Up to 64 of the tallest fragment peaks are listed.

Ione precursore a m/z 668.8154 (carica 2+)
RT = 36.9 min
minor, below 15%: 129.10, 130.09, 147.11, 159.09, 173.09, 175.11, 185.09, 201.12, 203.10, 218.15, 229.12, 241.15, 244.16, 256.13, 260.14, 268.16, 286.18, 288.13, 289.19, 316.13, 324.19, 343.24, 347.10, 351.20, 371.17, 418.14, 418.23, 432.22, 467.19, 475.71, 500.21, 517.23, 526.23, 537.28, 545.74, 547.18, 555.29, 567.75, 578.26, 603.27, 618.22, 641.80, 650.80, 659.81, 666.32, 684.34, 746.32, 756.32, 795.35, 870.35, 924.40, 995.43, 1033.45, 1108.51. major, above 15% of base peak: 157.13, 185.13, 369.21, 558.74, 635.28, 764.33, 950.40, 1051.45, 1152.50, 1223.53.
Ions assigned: 147.11 -> y_1+; 218.15 -> y_2+; 289.19 -> y_3+; 418.23 -> y_4+; 578.26 -> y_5+; 635.28 -> y_6+; 764.33 -> y_7+; 950.40 -> y_8+; 475.71 -> y_8++; 1051.45 -> y_9+; 526.23 -> y_9++; 1152.50 -> y_10+; 1223.53 -> y_11+; 185.13 -> b_2+; 286.18 -> b_3+; 129.10 -> y_1-H2O+; 130.09 -> y_1-NH3+; 201.12 -> y_2-NH3+; 746.32 -> y_7-H2O+; 467.19 -> y_8-NH3++; 517.23 -> y_9-H2O++; 567.75 -> y_10-H2O++; 603.27 -> y_11-H2O++; 268.16 -> b_3-H2O+; 369.21 -> b_4-H2O+; 555.29 -> b_5-H2O+; 684.34 -> b_6-H2O+; 157.13 -> a_2+; 659.81 -> prec-H2O++; 173.09 -> AT internal; 175.11 -> TT-CO internal; 185.09 -> TT-H2O internal; 203.10 -> TT internal; 260.14 -> TW-CO internal; 288.13 -> TW internal; 316.13 -> WE internal; 347.10 -> EGC(cam) internal; 418.14 -> GC(cam)EA internal; 159.09 -> imm W
Candidate: LATTWEGC(cam)EAAK (0.99)
Modifications: carbamidomethylation on C8
Monoisotopic mass: 1335.6129 Da
Precursor mass error: +2.5 ppm
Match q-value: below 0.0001
From protein: transaldolase (TGME49_229360, S8F088)
Location: 354-365
Taxon: Toxoplasma gondii
Precursor neutral mass: 1335.616 Da

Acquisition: Species sampled: Toxoplasma gondii ME49. Sample details: strain: ME49; extract: in-gel tryptic digest. Digestion of the proteins employed trypsin. Instrument used: Orbitrap Eclipse.